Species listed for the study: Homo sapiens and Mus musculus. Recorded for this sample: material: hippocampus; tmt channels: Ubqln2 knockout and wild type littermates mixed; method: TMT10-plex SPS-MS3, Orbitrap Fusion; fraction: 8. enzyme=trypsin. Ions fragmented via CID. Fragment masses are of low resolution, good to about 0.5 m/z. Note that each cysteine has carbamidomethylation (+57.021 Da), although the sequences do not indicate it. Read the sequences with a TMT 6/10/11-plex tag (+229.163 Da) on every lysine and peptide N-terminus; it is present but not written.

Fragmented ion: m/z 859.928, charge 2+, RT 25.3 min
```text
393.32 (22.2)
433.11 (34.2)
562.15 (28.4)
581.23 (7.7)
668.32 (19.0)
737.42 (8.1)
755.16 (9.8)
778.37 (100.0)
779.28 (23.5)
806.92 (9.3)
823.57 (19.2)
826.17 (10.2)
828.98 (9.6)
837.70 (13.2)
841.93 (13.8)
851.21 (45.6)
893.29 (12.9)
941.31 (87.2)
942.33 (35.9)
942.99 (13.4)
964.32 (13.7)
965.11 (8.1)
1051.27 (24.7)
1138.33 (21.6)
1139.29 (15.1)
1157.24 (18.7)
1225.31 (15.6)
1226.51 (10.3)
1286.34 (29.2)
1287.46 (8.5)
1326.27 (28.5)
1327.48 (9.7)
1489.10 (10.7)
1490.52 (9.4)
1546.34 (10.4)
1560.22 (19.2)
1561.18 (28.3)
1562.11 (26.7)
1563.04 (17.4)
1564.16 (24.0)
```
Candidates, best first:
- YTSSSADSEEGK (almost certain)
PTMs: only the fixed ones
Elemental formula: C66[13C]8H117N15[15N]2O29
Calculated monoisotopic mass: 1717.8412 Da
Cleavages seen: 9 of 11
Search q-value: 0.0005
Observed mass: 1717.841 Da
Peak annotations: y2+ = 433.11; y3+ = 562.15; b3+ = 581.23; b4+ = 668.32; b5+ = 755.16; y5+ = 778.37; y5+ 13C = 779.28; b6+ = 826.17; precursor-H2O++ = 851.21; y6+ = 893.29; b7+ = 941.31; b7+ 13C = 942.33; y7+ = 964.32; y8+ = 1051.27; y9+ = 1138.33; b9+ = 1157.24; y10+ = 1225.31; b10+ = 1286.34; b10+ 13C = 1287.46; y11+ = 1326.27